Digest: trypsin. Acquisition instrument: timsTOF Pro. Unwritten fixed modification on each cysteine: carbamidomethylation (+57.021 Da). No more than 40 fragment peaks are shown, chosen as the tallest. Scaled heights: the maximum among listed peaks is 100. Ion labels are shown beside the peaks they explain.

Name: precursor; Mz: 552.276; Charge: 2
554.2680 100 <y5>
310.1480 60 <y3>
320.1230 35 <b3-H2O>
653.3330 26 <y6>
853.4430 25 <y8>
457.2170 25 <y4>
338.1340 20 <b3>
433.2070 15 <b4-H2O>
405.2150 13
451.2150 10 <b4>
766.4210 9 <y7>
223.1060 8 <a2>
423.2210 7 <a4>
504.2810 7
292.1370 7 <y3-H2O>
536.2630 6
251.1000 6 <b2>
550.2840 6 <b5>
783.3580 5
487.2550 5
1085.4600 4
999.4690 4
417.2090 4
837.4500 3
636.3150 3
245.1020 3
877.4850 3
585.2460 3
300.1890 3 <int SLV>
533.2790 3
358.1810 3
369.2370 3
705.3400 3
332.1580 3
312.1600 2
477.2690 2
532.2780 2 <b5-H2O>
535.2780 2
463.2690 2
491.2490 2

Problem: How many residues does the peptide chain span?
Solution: 10 residues.

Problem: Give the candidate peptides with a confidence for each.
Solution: SYSLVPFPGH - very strong, 99%

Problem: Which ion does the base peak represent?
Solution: The m/z 554.2680 peak is y5, meaning the last 5 residues (PFPGH), charge 1+.

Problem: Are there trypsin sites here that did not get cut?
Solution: No, none.

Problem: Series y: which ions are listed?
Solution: y3, y4, y5, y6, y7 and y8.